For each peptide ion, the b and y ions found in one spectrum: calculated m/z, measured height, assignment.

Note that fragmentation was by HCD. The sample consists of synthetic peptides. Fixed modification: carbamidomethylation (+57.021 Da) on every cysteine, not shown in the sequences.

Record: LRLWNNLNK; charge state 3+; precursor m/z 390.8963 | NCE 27
147.11; 41 y1 | 187.62; 3 y3²⁺ | 244.65; 3 y4²⁺ | 261.16; 100 y2 | 270.19; 90 b2 | 285.18; 32 b4²⁺ |
301.67; 2 y5²⁺ | 374.24; 71 y3 | 383.28; 75 b3 | 399.22; 12 b6²⁺ | 455.77; 2 b7²⁺ | 488.28; 72 y4 |
512.79; 29 b8²⁺ | 529.30; 17 y8²⁺ | 569.36; 58 b4 | 602.33; 39 y5 | 683.40; 58 b5 | 788.40; 3 y6 |
797.44; 24 b6

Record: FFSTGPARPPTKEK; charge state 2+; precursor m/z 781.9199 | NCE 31
147.11; 11 y1 | 276.16; 32 y2 | 295.14; 74 b2 | 382.18; 21 b3 | 404.25; 11 y3 | 512.30; 11 y9²⁺ |
540.81; 16 y10²⁺ | 591.34; 32 y11²⁺ | 634.85; 84 y12²⁺ | 699.40; 53 y6 | 708.39; 37 y13²⁺ | 708.87; 58 b13²⁺ |
855.50; 11 y7 | 864.44; 53 b8 | 1023.59; 68 y9 | 1080.62; 74 y10 | 1159.59; 11 b11 | 1181.66; 37 y11 |
1268.70; 100 y12 | 1287.68; 32 b12 | 1416.73; 11 b13

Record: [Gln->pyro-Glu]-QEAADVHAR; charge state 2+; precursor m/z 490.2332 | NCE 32
175.12; 56 y1 | 241.08; 20 b2 | 241.65; 23 y4²⁺ | 246.16; 51 y2 | 299.16; 24 y5²⁺ | 312.12; 73 b3 |
334.68; 36 y6²⁺ | 370.20; 36 y7²⁺ | 383.16; 26 b4 | 383.21; 100 y3 | 403.18; 5 b8²⁺ | 434.72; 4 y8²⁺ |
482.28; 67 y4 | 498.18; 36 b5 | 597.31; 86 y5 | 668.35; 38 y6 | 734.31; 6 b7 | 739.38; 21 y7 |
805.35; 12 b8

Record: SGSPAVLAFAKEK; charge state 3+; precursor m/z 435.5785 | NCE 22
145.06; 16 b2 | 147.11; 3 y1 | 232.09; 18 b3 | 311.68; 3 y5²⁺ | 347.20; 3 y6²⁺ | 403.74; 4 y7²⁺ |
404.25; 4 y3 | 453.28; 7 y8²⁺ | 475.29; 6 y4 | 488.79; 11 y9²⁺ | 499.25; 5 b6 | 537.32; 100 y10²⁺ |
580.84; 41 y11²⁺ | 609.35; 30 y12²⁺ | 612.34; 2 b7 | 622.36; 10 y5 | 693.39; 14 y6 | 806.48; 8 y7 |
905.55; 4 y8

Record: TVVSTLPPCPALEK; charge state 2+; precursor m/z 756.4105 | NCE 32
147.11; 2 y1 | 201.12; 22 b2 | 276.16; 1 y2 | 300.19; 8 b3 | 387.22; 1 b4 | 456.24; 8 y8²⁺ |
557.33; 11 y5 | 717.36; 4 y6 | 814.41; 8 y7 | 911.47; 100 y8 | 1024.55; 5 y9 | 1125.60; 2 y10 |
1212.63; 7 y11 | 1311.70; 3 y12